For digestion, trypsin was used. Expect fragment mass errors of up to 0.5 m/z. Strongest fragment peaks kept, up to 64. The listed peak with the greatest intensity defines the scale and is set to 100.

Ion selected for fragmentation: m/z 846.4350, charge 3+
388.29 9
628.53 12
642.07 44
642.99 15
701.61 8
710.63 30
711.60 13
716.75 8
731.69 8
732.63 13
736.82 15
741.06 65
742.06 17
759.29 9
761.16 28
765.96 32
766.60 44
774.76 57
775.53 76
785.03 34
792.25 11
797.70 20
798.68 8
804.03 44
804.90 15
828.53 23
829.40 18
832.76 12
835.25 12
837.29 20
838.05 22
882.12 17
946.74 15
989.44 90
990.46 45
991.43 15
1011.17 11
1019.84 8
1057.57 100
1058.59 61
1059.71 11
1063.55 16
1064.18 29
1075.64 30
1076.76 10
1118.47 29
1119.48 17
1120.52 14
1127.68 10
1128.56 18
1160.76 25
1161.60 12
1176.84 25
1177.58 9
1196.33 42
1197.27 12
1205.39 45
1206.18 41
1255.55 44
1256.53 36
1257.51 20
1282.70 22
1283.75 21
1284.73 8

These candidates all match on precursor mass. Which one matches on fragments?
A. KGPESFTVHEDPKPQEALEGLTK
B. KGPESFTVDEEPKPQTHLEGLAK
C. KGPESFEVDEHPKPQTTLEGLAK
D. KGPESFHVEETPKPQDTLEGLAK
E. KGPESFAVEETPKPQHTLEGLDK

Candidate C. b and y ions that find a matching peak: 9 for A, 12 for B, 25 for C, 14 for D and 12 for E.

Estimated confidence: very high
Fragment annotation: y10 1057.57 | b9 989.44 | b13^2+ 741.06 | y10 13C 1058.59 | y14^2+ 774.76 | b9 13C 990.46 | y22^2+ 1205.39 | y12^2+ 642.07 | y22^3+ 804.03 | b11 1255.55 | b22^2+ 1196.33 | b11 13C 1256.53 | y21^3+ 785.03 | b19^2+ 1075.64 | y13^2+ 710.63 | b10 1118.47 | b21^2+ 1160.76 | y21^2+ 1176.84 | y12 1282.70 | y12 13C 1283.75 | y20^2+ 1128.56 | y16^2+ 882.12 | b10 13C 1119.48 | y19^2+ 1063.55 | y17^2+ 946.74 | y15^2+ 832.76 | b11^2+ 628.53 | b18^2+ or y18-H2O^2+ 1011.17 | y4 or b7^2+ 388.29 | y13-H2O^2+ 701.61 | b13-H2O^2+ 731.69